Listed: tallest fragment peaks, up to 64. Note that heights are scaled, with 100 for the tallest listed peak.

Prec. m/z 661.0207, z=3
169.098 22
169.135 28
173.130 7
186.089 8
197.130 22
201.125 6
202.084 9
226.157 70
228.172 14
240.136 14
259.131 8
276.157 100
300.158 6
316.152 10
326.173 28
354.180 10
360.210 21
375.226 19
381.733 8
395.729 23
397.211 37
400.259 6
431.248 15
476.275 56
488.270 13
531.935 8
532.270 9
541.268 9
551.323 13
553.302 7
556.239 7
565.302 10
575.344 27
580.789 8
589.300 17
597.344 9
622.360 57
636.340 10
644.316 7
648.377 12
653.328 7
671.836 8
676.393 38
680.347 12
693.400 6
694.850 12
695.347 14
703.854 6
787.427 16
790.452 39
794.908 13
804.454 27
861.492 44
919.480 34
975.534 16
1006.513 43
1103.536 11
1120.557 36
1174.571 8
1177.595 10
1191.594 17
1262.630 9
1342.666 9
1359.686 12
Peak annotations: y2 +KE 276.157, y3 +V 375.226, y4 +T 476.275, y5 +V 575.344, y6 +T 676.393, y7 +Q 804.454, y8 +D 919.480, y9 +S 1006.513, y10 +N 1120.557, y11 +A 1191.594, y12 +A 1262.630, y13 +P 1359.686, y13++ 680.347, b2 +PK 226.157, b5 +PVE 551.323, b6 +A 622.360, b7++ +P 360.210, b8 +A 790.452, b8++ 395.729, b9 +A 861.492, b9++ 431.248, b10 +N 975.534, b10++ 488.270, b12 +SD 1177.595, b12++ 589.300, b13++ +Q 653.328, b14++ +T 703.854, y2-NH3 259.131, y7-NH3 787.427, y10-NH3 1103.536, y11-NH3 1174.571, y13-NH3 1342.666, y13-NH3++ 671.836, b12-NH3++ 580.789, b14-H2O++ 694.850, b14-NH3++ 695.347, b16-H2O++ 794.908, int. AP 169.098, int. PV-CO 169.135, int. TV-CO 173.130, int. AN 186.089, int. PV 197.130, int. TV 201.125, int. NS 202.084, int. VK 228.172, int. APA 240.136, int. VEA 300.158, int. PVE 326.173, int. PAAN 354.180, int. PVEA 397.211, int. PAANSD 556.239, int. PVEAPA 565.302
Proposed peptide: PKPVEAPAANSDQTVTVKE
Certainty: 0.90
Mods: none
Molecular formula: C85H141N23O31
Calculated mass: 1980.0164 Da
Precursor mass error: +12.0 ppm
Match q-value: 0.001
Protein: Brain acid soluble protein 1 (BASP1, P80723)
Protein positions: 209-227
Organism: Homo sapiens
Observed mass: 1980.040 Da
Order taken from the database: P1-K2, P3-E5, K18-E19

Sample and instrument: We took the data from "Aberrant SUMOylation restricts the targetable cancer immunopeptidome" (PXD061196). Sample: Homo sapiens. Protease: none. Which instrument and fragmentation? Q Exactive and HCD.